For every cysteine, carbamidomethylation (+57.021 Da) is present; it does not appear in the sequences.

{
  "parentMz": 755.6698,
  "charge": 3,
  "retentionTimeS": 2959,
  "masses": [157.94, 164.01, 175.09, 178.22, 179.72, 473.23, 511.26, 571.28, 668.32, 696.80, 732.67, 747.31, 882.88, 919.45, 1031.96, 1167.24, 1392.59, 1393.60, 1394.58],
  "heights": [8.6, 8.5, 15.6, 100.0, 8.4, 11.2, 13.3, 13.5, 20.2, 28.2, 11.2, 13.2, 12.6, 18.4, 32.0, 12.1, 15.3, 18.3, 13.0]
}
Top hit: AMGK[+114.0429]AYHPGCFTCVVCHR
Confidence in the match: 60%
Neutral mass: 2263.988 Da
Identified fragments:
| m/z | ion |
|---|---|
| 175.09 | a2 |
| 571.28 | y4 |
| 696.80 | y11^2 |
| 1031.96 | y16^2 |
| 1392.59 | y11 |
| 1393.60 | y11 isotope |

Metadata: Sampled organism(s): Homo sapiens. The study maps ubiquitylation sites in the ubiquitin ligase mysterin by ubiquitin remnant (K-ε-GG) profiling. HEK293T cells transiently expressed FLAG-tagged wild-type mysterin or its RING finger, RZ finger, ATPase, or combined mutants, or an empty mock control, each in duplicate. Sample details: strain: HEK293T; material: cells; genotype: mysterin RING finger mutant (H4014N) overexpression; extract: K-ε-GG ubiquitin remnant peptide enrichment. Peptides were generated by digestion with trypsin. Mass spectrometer Orbitrap Fusion Lumos, fragmentation HCD.